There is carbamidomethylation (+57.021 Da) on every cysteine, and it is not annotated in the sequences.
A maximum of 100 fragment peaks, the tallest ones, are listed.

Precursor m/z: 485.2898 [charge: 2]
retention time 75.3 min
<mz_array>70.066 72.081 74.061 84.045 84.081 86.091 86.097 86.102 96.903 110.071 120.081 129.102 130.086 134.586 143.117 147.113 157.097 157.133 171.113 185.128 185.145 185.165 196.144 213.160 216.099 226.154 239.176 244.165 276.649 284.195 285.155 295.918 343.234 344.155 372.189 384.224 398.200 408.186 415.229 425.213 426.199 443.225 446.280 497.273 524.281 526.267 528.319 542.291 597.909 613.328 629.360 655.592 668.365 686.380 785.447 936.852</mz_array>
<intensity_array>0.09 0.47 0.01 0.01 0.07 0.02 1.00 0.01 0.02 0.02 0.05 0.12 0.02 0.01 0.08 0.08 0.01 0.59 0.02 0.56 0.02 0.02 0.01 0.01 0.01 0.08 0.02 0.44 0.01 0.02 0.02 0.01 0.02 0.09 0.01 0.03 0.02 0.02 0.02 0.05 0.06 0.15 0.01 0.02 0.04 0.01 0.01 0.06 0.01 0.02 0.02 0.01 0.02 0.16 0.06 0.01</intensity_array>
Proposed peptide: LAVGTNAVPK [0.99]
Modifications: none | Precursor error: -0.4 ppm | Explained intensity: 84% | Precursor neutral mass: 968.565 Da | Order taken from the database: L1-A2, T5-A7
Identified fragments:
P immonium	70.066
V immonium	72.081
T immonium	74.061
K-NH3 immonium	84.081
L/I immonium	86.097
y(1)-H2O	129.102
y(1)-NH3	130.086
internal AV-CO	143.117
y(1)	147.113
internal VG	157.097
a(2)	157.133
internal AV	171.113
b(2)	185.128
internal TN	216.099
y(2)-H2O	226.154
y(2)	244.165
b(3)	284.195
internal NAV	285.155
y(3)	343.234
internal GTNA	344.155
internal VGTN	372.189
y(8)-H2O 2+	384.224
y(6)	629.360
y(7)-H2O	668.365
y(7)	686.380
y(8)	785.447

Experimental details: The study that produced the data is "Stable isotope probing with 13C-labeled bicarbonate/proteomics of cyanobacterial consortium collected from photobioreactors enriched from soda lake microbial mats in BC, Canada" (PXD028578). Digested with trypsin. Mass spectrometer Q Exactive, fragmentation HCD.